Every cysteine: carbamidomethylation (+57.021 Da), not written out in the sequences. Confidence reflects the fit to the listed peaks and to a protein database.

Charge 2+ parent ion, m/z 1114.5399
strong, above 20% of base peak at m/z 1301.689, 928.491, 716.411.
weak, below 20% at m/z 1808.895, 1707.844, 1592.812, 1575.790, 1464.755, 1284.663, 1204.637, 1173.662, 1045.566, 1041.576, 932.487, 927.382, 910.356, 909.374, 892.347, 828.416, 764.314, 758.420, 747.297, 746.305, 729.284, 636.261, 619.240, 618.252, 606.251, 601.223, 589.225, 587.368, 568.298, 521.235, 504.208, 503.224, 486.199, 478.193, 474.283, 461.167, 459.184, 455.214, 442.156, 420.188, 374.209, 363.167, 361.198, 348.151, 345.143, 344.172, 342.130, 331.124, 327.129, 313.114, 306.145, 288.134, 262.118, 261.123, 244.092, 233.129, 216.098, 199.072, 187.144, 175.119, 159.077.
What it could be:
1. SAFNTDQYPYLPDEILWR | 0.99
Molecular formula: C104H146N24O31 | Mass error: +3.0 ppm | Matched intensity: 91% | Protein: Asparagine synthetase [glutamine-hydrolyzing] (asns-2, Q21463) | Position in protein: 432-449 | Organism: Caenorhabditis elegans | Precursor neutral mass: 2227.065 Da
Fragment matches:
159.077	b2
175.119	y1
216.098	NT internal
233.129	YP-CO internal
244.092	DQ internal
261.123	YP internal
262.118	FN internal
288.134	b3-H2O
306.145	b3
313.114	NTD-H2O internal
327.129	TDQ-H2O internal
331.124	NTD internal
342.130	PDE internal
344.172	y2-NH3
345.143	TDQ internal
361.198	y2
363.167	FNT internal
374.209	PYL internal
420.188	b4
455.214	LPDE internal
459.184	NTDQ internal
474.283	y3
478.193	FNTD internal
503.224	b5-H2O
504.208	b5-NH3
521.235	b5
568.298	PDEIL internal
587.368	y4
618.252	b6-H2O
619.240	b6-NH3
636.261	b6
716.411	y5
746.305	b7-H2O
747.297	b7-NH3
764.314	b7
909.374	b8-H2O
910.356	b8-NH3
927.382	b8
928.491	y7
1041.576	y8
1204.637	y9
1284.663	y10-NH3
1301.689	y10
1464.755	y11
1575.790	y12-NH3
1592.812	y12
1707.844	y13
1808.895	y14

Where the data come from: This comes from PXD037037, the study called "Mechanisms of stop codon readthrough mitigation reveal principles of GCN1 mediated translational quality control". Species in the dataset: Caenorhabditis elegans and Homo sapiens. Digestion: trypsin. Instrument: Q Exactive HF; fragmentation: HCD.